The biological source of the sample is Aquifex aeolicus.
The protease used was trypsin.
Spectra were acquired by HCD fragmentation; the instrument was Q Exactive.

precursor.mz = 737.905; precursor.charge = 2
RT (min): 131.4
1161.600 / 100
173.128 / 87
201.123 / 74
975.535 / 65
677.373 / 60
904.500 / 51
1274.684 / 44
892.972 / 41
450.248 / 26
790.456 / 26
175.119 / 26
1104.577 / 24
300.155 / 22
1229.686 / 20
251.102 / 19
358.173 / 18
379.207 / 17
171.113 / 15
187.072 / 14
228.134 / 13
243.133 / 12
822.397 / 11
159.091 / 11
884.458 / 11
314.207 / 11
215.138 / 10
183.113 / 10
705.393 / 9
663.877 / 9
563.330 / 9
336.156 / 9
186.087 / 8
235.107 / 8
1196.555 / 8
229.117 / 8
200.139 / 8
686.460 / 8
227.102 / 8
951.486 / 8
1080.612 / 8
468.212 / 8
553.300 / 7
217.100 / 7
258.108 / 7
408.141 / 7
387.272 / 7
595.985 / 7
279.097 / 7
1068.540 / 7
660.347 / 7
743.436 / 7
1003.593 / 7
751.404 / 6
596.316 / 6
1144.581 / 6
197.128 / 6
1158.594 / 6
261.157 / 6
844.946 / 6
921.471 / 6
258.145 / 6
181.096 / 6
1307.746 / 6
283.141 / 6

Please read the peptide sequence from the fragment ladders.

Precursor m/z = 737.905, charge = 2+, neutral mass = 1473.795 Da.

y series, reading in from the C-terminus, initial value water plus a proton (19.018):
y1 175.119: +156.101 = R
y3 379.207: +204.088 = possibly F + G
y4 450.248: +71.041 = A
y5 563.330: +113.082 = L/I
y6 677.373: +114.043 = N
y7 790.456: +113.083 = L/I
y8 904.500: +114.044 = N
y9 975.535: +71.035 = A
y10 1104.577: +129.042 = E
y11 1161.600: +57.023 = G
y12 1274.684: +113.084 = L/I
Taking the last y ion from MH+ leaves 200.12 = possibly L/I + S, or T + V

b series, read from the N-terminus, starting from a proton (1.007):
b2 201.123: +200.116 = possibly L/I + S, or T + V
b3 314.207: +113.084 = L/I

Partial sequence: [200.116 Da]LGEANLNLA[204.088 Da]R. Each L may be isoleucine.

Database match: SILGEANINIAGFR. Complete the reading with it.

SI weighs 200.116, for the gap of 200.116.
GF weighs 204.090, for the gap of 204.088.
Whole peptide: calculated 1473.794 Da, measured 1473.795.

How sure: firm
Annotation: 175.119 y1 | 379.207 y3 | 450.248 y4 | 563.330 y5 | 677.373 y6 | 790.456 y7 | 904.500 y8 | 975.535 y9 | 1104.577 y10 | 1161.600 y11 | 1274.684 y12 | 201.123 b2 | 314.207 b3 | 660.347 y6-NH3 | 1144.581 y11-NH3 | 183.113 b2-H2O | 553.300 b6-H2O | 173.128 a2 | 171.113 internal LG | 186.087 internal AN | 187.072 internal GE | 200.139 internal NI-CO | 228.134 internal NI | 258.108 internal GEA | 300.155 internal LGE